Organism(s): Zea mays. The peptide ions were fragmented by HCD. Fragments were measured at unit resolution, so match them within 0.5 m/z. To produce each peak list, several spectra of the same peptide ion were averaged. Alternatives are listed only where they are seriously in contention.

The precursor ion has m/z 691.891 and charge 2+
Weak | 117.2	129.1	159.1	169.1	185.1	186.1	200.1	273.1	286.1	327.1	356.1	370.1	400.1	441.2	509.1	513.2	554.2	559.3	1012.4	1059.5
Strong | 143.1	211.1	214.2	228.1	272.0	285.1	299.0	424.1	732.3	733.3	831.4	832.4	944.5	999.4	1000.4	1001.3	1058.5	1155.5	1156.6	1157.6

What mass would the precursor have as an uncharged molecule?
That works out to 1381.767 Da: (m/z − 1.00728) × 2.

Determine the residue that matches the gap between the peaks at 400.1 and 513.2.
The gap comes to 113.1. The residue that fits is leucine or isoleucine (L/I), residue mass 113.1.

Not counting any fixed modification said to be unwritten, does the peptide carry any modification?
Negative.

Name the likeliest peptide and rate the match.
VQGVGTTNILQPR
Estimated probability: 99%

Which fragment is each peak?
228.1 b2
285.1 b3
999.4 y9
272.0 y2
424.1 b5-NH3
1155.5 y11
211.1 b2-NH3
441.2 b5
513.2 y4
400.1 y3
356.1 a4
200.1 a2